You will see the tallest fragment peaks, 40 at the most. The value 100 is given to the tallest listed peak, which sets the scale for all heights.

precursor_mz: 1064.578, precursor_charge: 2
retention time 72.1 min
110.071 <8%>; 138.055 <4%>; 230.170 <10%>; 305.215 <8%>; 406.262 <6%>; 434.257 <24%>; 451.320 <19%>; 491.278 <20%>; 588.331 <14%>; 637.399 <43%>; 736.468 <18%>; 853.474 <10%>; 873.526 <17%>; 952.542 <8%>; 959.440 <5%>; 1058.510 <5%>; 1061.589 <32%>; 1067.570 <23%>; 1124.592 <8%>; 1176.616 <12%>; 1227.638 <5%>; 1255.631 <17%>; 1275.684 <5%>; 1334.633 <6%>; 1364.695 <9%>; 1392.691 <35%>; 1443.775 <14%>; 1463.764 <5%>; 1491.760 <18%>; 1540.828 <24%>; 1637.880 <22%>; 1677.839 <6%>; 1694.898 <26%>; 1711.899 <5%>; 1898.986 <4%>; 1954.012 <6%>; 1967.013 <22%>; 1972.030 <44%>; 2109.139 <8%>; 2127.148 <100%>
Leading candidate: [+304.2071]-EGPPPAVDGMHVWK[+304.2071] (confident, 99%)
PTMs: a TMTpro tag on the N-terminus and a TMTpro tag on K14
Formula: C85[13C]14H152N20[15N]4O25S
Monoisotopic mass: 2127.1432 Da
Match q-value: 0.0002
Organism: Rattus norvegicus
Precursor neutral mass: 2127.141 Da
Annotated peaks:
110.071 <8%> imm(H); 138.055 <4%> ?; 230.170 <10%> ?; 305.215 <8%> intact tag; 406.262 <6%> a1; 434.257 <24%> b1; 451.320 <19%> y1; 491.278 <20%> b2; 588.331 <14%> b3; 637.399 <43%> y2; 736.468 <18%> y3; 853.474 <10%> b6; 873.526 <17%> y4; 952.542 <8%> b7; 959.440 <5%> ?; 1058.510 <5%> ?; 1061.589 <32%> y6; 1067.570 <23%> b8; 1124.592 <8%> b9; 1176.616 <12%> y7; 1227.638 <5%> a10; 1255.631 <17%> b10; 1275.684 <5%> y8; 1334.633 <6%> ?; 1364.695 <9%> a11; 1392.691 <35%> b11; 1443.775 <14%> y10; 1463.764 <5%> a12; 1491.760 <18%> b12; 1540.828 <24%> y11; 1637.880 <22%> y12; 1677.839 <6%> b13; 1694.898 <26%> y13; 1711.899 <5%> ?; 1898.986 <4%> ?; 1954.012 <6%> ?; 1967.013 <22%> ?; 1972.030 <44%> ?; 2109.139 <8%> ?; 2127.148 <100%> ?

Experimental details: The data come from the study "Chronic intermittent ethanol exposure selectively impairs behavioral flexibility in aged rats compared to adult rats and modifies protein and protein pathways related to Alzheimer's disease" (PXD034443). Species sampled: Rattus norvegicus. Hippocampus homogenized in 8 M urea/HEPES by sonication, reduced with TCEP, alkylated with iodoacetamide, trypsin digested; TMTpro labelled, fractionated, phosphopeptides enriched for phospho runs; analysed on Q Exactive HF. Sample conditions: material: hippocampus; time: young adult (8 weeks old at start); tmt mix: ethanol gavage and water gavage rats; fraction: 1. The peptides come from proteins digested with trypsin. The data come from Q Exactive HF.